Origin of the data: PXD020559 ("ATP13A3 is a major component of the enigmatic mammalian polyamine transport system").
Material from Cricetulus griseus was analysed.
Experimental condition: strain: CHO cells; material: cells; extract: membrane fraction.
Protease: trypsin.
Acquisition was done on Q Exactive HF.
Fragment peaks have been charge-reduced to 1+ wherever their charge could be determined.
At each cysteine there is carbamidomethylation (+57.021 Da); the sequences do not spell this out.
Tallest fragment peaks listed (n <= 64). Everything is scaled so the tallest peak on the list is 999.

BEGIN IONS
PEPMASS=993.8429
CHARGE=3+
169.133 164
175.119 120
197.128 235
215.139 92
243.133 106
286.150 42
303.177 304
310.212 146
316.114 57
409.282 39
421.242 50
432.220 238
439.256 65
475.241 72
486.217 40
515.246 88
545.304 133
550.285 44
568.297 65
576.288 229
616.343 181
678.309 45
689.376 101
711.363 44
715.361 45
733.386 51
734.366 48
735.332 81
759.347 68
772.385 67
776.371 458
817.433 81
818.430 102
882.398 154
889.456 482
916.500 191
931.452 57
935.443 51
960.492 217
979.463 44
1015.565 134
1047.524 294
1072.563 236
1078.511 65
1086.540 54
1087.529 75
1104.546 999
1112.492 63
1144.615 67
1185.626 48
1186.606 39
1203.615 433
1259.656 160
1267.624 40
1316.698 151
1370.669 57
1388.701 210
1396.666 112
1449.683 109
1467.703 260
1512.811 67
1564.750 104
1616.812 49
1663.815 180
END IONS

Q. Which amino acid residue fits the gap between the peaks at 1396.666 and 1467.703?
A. Subtraction gives 71.037, which matches the residue mass of alanine (A) (71.037).

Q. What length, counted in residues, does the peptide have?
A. Residue count: 27.

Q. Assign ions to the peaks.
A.
mz,ion
169.133,int(PV-CO)
175.119,y(1)
197.128,int(PV)
215.139,a(2)
243.133,b(2)
286.150,y(2)-NH3
303.177,y(2)
310.212,int(PVI)
316.114,int(GEE)
409.282,int(PVIV)
432.220,y(3)
439.256,b(4)-H2O
545.304,y(4)
568.297,b(5)-H2O
616.343,y(5)
715.361,b(6)-H2O
759.347,y(6)-NH3
772.385,b(7)-H2O
776.371,y(6)
889.456,y(7)
935.443,b(8)-H2O
960.492,y(8)
1047.524,y(9)
1086.540,y(10)-H2O
1087.529,y(10)-NH3
1104.546,y(10)
1203.615,y(11)
1267.624,b(11)
1316.698,y(12)
1396.666,b(12)
1449.683,b(13)-H2O
1467.703,b(13)
1512.811,y(14)
1564.750,b(14)
1663.815,b(15)

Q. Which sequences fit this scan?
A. ELLTEFGYKGEEAPVIVGSALCALEQR
Assignment confidence: 0.99

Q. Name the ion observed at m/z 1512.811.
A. What appears at m/z 1512.811 is y(14), namely the last 14 residues (PVIVGSALCALEQR), charge 1+.